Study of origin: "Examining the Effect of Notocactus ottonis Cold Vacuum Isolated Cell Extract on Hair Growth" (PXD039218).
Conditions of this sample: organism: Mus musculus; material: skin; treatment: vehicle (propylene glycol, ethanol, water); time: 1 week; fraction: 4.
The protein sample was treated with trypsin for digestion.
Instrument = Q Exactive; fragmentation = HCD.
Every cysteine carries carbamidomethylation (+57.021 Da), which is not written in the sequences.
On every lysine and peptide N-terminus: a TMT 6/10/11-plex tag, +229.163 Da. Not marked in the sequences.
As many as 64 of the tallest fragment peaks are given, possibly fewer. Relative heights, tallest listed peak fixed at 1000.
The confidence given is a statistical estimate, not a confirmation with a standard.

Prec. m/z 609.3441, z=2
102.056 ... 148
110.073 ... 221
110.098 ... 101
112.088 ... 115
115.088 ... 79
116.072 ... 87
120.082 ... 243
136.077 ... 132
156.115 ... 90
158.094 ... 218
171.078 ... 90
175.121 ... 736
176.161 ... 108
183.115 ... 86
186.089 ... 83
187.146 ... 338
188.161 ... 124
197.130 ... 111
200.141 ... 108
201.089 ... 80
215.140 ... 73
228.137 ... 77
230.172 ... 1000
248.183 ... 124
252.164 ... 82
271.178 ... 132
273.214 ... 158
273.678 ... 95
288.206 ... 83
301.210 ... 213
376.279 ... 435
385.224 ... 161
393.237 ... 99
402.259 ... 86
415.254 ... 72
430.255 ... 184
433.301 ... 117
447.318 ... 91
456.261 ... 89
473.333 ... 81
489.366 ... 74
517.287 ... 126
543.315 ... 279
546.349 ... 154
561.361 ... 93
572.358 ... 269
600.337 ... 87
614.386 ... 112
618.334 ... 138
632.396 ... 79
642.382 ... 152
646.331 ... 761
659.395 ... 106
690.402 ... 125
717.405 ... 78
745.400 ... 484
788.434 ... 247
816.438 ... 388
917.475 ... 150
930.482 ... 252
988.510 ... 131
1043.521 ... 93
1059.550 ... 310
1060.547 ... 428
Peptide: AESEVANLR
Estimated probability: 99%
Calculated mass: 1216.6615 Da; Mass error: +10.0 ppm; Share of listed intensity explained: 55%; Protein match: Periplakin (Ppl, Q9R269); Protein positions: 1182-1190; Order not shown by the fragments: none
Ions assigned: immonium E 102.056, immonium R-17 112.088, y1-17 158.094, y1 175.121, int. AN 186.089, int. NL-28 200.141, int. NL 228.137, whole tag 230.172, y2-17 271.178, a1 273.214, y2 288.206, b1 301.210, y3-17 385.224, a2 402.259, b2 430.255, y4-17 456.261, b3 517.287, y5 572.358, precursor-18^2 600.337, a4 618.334, b4 646.331, a5 717.405, b5 745.400, y7 788.434, b6 816.438, y8 917.475, b7 930.482